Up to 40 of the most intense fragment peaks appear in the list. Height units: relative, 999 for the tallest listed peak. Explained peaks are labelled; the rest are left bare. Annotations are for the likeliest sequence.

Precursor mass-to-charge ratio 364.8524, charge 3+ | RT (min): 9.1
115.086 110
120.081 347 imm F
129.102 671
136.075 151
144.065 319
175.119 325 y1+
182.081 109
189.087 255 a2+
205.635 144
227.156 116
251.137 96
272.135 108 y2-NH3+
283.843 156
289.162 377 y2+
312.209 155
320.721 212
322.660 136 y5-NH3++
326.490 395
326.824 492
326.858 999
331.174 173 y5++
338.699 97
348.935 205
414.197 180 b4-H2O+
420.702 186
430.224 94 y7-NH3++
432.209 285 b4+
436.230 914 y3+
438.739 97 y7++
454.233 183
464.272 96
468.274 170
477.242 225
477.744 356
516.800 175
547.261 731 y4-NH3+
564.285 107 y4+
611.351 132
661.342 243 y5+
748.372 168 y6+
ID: DTKSPQFNR
Estimated confidence: 0.99
Calculated monoisotopic mass: 1091.5360 Da
Precursor error: -0.5 ppm
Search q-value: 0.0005
Stretches of unproven order: D1-T2

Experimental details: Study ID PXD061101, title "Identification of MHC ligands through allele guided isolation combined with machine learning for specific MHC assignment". Derived from Homo sapiens. No protease step here; the peptides were measured undigested. The instrument was Q Exactive, and the fragmentation method was HCD.